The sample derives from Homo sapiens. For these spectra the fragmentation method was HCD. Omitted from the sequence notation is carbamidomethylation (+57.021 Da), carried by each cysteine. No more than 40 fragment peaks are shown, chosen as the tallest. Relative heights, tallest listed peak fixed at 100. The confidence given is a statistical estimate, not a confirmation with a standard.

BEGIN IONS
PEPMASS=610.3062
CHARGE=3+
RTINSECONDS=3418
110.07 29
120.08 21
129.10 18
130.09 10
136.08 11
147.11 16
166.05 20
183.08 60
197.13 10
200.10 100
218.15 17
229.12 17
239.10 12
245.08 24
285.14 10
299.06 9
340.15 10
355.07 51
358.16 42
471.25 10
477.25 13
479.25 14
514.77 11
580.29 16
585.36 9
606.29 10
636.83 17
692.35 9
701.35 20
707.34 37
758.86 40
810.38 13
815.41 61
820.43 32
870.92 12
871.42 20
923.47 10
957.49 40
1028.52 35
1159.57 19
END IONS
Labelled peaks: 147.11 (y1 +K); 218.15 (y2 +A); 477.25 (y4 +MQ); 606.29 (y5 +E); 707.34 (y6 +T); 820.43 (y7 +L); 957.49 (y8 +H); 479.25 (y8 2+); 1028.52 (y9 +A); 514.77 (y9 2+); 1159.57 (y10 +M); 580.29 (y10 2+); 636.83 (y11 2+ +L); 701.35 (y12 2+ +E); 758.86 (y13 2+ +D); 815.41 (y14 2+ +L); 200.10 (b2 +AQ); 129.10 (y1-H2O); 130.09 (y1-NH3); 692.35 (y12-H2O 2+); 870.92 (y15-NH3 2+); 183.08 (b2-NH3); 229.12 (int. LD); 245.08 (int. DE); 358.16 (int. LDE); 471.25 (int. LDEL); 110.07 (immonium H); 871.42 (y15-NH3 2+ iso1)
Top candidate: AQLDELMAHLTEMQAK, 0.99
Backbone bonds with an ion: 13 of 15; Protein: Leupaxin (LPXN, O60711); Taxon: Homo sapiens; Precursor neutral mass: 1827.897 Da; Order not fixed by the main ion series: A1-Q2, M13-Q14